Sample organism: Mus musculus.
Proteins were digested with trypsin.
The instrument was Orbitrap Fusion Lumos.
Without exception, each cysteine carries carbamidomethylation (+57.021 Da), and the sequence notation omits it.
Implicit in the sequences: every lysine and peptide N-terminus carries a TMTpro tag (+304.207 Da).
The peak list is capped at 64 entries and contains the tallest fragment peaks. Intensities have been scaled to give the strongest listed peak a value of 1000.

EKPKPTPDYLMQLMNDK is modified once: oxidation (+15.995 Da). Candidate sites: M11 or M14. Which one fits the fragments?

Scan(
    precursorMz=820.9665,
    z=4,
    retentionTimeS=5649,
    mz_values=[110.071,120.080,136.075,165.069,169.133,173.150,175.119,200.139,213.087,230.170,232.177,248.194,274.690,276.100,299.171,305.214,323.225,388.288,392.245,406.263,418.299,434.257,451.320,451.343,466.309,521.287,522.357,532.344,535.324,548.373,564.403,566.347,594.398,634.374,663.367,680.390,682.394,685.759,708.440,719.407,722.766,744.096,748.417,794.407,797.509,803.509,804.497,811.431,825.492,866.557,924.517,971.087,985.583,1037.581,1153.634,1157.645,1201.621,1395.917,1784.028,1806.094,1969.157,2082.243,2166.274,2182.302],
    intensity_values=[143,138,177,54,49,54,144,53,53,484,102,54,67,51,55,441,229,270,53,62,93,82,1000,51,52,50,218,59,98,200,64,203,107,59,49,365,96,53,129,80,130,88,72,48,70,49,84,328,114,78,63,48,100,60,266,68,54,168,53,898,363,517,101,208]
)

The ions y4 at 811.431 and y5 at 924.517 fit M11 and not M14. The modification is on M11: EKPKPTPDYLM[+15.9949]QLMNDK.

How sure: 99%
Assignments:
- 451.320: y1
- 1806.094: b8
- 2082.243: b10
- 305.214: cleaved tag
- 680.390: y3
- 1969.157: b9
- 811.431: y4
- 566.347: y2
- 136.075: imm Y
- 1395.917: b4
- 434.257: b1
- 866.557: b2
- 797.509: b6²⁺
- 924.517: y5
- 406.263: a1
- 213.087: int PD
- 276.100: int M[+15.9949]Q
- 663.367: y3-NH3
- 794.407: y4-NH3